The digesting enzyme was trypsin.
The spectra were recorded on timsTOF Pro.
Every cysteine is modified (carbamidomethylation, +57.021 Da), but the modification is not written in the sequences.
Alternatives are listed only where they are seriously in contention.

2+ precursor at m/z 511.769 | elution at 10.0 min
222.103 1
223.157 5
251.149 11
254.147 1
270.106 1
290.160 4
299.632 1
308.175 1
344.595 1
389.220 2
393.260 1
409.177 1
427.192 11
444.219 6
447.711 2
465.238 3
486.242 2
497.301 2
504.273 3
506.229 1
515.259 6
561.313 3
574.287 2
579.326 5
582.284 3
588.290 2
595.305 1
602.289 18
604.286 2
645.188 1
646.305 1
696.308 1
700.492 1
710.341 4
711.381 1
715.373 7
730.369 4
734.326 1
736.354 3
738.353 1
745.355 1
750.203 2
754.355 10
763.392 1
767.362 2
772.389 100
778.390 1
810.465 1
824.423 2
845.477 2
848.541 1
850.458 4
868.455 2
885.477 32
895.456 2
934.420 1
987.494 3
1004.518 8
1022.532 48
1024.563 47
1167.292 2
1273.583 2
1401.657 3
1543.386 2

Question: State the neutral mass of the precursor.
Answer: Taking the proton mass 1.00728 off the m/z and then multiplying by 2 gives 1021.523 Da.

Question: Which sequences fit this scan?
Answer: HLGLSAPGDR (0.99)

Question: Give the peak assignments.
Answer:
a2	223.157
b2	251.149
int(PGD)	270.106
b3-H2O	290.160
b3	308.175
y4-NH3	427.192
y4	444.219
y5	515.259
b6-H2O	561.313
b6	579.326
y6	602.289
y7	715.373
y8	772.389
y9-NH3	868.455
y9	885.477
prec	1022.532